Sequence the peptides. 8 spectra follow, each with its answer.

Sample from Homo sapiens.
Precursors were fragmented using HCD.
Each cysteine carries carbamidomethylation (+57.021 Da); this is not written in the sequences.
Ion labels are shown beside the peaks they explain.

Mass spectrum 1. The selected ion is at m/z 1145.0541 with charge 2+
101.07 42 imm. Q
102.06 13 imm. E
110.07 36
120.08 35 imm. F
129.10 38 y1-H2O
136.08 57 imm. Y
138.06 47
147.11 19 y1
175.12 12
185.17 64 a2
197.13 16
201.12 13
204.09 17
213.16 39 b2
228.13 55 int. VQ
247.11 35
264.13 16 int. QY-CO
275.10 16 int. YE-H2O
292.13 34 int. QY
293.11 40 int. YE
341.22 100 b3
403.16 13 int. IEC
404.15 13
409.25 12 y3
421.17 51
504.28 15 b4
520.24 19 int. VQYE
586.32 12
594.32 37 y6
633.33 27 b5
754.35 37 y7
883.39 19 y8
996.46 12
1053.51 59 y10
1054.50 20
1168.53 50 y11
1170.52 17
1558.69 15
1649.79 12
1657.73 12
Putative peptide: IVQYEVNFQN(deam)GIECGGAYVK 99%

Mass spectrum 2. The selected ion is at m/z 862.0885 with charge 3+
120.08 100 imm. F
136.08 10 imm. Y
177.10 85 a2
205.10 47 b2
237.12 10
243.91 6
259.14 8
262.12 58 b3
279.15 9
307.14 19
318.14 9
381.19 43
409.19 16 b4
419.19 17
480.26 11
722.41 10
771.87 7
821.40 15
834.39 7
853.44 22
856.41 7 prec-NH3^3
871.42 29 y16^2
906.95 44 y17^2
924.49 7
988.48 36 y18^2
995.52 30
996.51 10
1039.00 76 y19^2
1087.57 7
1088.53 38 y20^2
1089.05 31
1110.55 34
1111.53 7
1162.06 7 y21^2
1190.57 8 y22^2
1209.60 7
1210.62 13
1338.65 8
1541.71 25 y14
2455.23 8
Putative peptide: GFGFVTYATVEEVDAAMNTTPHKV 90%

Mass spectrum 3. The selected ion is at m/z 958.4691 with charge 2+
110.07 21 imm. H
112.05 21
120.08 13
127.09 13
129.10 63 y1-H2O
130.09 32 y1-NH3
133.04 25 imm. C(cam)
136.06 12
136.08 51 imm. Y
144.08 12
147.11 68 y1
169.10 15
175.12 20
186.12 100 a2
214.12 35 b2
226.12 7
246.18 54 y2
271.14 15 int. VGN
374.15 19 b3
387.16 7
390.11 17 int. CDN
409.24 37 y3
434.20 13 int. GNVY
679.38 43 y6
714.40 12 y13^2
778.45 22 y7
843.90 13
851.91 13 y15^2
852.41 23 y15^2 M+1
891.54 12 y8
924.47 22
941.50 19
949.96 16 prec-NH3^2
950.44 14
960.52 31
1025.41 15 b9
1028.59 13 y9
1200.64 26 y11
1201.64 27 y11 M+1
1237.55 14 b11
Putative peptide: NVCDNLGDHLVGNVYVK 99%

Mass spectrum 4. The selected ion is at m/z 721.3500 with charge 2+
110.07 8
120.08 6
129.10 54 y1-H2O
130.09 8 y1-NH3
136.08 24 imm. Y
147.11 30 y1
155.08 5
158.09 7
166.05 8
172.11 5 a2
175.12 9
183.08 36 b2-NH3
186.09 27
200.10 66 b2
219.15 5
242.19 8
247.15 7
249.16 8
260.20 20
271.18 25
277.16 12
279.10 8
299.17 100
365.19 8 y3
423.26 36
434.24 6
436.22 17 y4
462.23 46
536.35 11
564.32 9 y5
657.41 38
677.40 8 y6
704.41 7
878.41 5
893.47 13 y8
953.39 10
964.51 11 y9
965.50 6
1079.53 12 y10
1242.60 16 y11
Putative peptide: AQYDASELKASMK 99%

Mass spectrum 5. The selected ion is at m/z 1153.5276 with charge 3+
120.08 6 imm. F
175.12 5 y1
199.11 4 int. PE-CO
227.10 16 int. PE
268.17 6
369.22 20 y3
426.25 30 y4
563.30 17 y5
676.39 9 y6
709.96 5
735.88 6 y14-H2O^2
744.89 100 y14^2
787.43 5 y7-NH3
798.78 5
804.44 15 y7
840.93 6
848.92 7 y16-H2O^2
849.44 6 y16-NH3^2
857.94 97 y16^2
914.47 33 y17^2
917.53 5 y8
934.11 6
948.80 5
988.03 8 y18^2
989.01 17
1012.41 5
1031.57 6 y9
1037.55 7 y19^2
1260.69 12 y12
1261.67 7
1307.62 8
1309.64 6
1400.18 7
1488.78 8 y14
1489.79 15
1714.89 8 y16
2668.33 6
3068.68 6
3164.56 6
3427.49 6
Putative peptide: (ac)-DSDDQWGEYSCVFLPEPMGTANIQLHGPPR 90%

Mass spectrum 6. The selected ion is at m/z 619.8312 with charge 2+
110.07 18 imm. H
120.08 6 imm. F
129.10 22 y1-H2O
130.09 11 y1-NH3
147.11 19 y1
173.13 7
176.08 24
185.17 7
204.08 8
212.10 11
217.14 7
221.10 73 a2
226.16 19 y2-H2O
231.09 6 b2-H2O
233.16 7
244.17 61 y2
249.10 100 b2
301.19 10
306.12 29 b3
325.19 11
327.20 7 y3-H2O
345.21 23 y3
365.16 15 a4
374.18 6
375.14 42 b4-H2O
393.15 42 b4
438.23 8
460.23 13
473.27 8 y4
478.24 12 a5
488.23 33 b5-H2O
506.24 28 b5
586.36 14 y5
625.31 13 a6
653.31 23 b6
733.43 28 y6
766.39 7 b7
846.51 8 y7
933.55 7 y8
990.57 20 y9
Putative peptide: (pyro)-QHGSLFLQTPK 99%

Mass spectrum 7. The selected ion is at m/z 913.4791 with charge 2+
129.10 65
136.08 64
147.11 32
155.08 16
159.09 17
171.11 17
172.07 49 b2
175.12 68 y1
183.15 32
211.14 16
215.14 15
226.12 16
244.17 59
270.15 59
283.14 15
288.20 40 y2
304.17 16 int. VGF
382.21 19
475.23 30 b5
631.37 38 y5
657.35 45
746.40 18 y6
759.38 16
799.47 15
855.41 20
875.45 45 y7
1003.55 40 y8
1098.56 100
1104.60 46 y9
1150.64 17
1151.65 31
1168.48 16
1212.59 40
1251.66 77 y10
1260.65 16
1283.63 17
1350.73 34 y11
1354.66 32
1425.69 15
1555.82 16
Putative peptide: GNVGFVFTKEDLTEIR as its M+1 isotope 90%

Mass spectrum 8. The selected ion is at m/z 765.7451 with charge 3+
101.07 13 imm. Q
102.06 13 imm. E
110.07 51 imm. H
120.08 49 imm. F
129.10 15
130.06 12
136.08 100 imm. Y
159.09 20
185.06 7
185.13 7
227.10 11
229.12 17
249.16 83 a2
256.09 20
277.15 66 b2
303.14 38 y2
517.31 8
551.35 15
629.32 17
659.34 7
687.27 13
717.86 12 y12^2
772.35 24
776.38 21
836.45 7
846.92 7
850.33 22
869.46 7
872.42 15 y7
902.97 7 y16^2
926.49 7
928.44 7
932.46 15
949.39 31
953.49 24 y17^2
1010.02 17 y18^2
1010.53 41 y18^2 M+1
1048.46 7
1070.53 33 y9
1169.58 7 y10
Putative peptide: IYITLTGVHQVPTENVQVHF 90%